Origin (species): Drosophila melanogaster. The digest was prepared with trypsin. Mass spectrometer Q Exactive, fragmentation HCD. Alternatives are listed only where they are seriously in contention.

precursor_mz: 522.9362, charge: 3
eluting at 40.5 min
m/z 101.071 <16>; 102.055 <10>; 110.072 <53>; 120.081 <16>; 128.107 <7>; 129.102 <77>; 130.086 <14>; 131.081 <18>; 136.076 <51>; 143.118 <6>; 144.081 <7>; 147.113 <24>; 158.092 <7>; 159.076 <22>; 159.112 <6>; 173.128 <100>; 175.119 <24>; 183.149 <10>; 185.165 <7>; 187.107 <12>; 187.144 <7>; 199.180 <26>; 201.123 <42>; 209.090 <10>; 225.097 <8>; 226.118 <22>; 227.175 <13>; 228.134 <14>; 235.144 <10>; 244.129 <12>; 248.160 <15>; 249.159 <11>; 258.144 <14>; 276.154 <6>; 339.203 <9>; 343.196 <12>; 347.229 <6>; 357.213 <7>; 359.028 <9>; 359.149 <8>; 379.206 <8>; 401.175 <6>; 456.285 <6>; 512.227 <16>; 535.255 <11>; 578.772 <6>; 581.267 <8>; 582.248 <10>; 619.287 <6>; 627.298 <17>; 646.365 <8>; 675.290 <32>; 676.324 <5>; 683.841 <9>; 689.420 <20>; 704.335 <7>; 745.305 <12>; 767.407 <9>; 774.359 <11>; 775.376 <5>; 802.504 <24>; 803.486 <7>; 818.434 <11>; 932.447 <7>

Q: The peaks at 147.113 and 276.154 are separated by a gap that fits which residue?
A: The difference is 129.041, which corresponds to glutamate (E), residue mass 129.043.

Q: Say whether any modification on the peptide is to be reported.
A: Nope.

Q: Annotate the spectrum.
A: 147.113 y_1 +K, 276.154 y_2 +E, 704.335 y_5 +HYQ, 932.447 y_7 +LD, 535.255 y_8++ +H, 578.772 y_9++ +S, 627.298 y_10++ +P, 683.841 y_11++ +L, 201.123 b_2 +TV, 129.102 y_1-H2O, 130.086 y_1-NH3, 258.144 y_2-H2O, 173.128 a_2, 101.071 immonium Q, 102.055 immonium E, 110.072 immonium H, 136.076 immonium Y

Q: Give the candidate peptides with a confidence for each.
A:
1) TVLPSHLDHYQEK, probability 99%

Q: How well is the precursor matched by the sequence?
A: +1.9 ppm, based on a calculated m/z of 522.9352.

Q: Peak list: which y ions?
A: y1, y2, y5, y7, y8, y9, y10 and y11.